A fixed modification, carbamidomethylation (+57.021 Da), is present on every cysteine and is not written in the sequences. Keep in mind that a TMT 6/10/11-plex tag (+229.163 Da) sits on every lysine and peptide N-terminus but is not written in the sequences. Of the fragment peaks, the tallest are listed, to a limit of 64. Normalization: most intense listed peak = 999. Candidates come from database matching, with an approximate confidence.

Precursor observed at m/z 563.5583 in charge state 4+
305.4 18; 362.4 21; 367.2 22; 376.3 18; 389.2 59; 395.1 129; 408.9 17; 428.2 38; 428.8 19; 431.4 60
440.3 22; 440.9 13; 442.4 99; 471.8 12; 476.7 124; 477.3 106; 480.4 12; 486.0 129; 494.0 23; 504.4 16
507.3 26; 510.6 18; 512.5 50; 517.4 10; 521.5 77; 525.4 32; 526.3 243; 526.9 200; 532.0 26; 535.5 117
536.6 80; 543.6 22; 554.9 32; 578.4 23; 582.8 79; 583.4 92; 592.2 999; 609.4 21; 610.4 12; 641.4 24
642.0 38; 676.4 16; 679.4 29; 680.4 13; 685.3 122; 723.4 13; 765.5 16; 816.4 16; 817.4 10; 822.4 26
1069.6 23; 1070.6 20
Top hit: HLEGGCSVPVAVHTAMK, 0.99
Mods: only the fixed ones | Formula: C92[13C]8H165N25[15N]2O27S2 | Theoretical neutral mass: 2250.2019 Da | Precursor mass error: +1.0 ppm | Explained intensity: 63% | Cleavages seen: 10 of 16 | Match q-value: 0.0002 | Organism: Homo sapiens | Precursor neutral mass: 2250.204 Da | Order taken from the database: L2-E3, V10-H13, M16-K17
Fragment ions:
507.3 → y2
578.4 → y3
679.4 → y4
543.6 → y8^2
592.2 → y9^2
395.1 → y9^3
641.4 → y10^2
685.3 → y11^2
367.2 → b1
609.4 → b3
362.4 → b5^2
442.4 → b6^2
486.0 → b7^2
1069.6 → b8
535.5 → b8^2
476.7 → b7-H2O^2
526.3 → b8-H2O^2
680.4 → y4 M+1

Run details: The sample was sourced from Homo sapiens. Experimental condition: run type: fraction series; strain: Jurkat; material: cells; health: T-cell acute lymphoblastic leukemia cell line; time: 4 hours; tmt channels: vehicle (DMSO) x3, ALV1 1 µM, ALV2 1 µM; fraction: 7. The proteins underwent trypsin digestion. MS/MS on Orbitrap Fusion Lumos, fragmentation by CID. Fragments were measured at unit resolution, so match them within 0.5 m/z.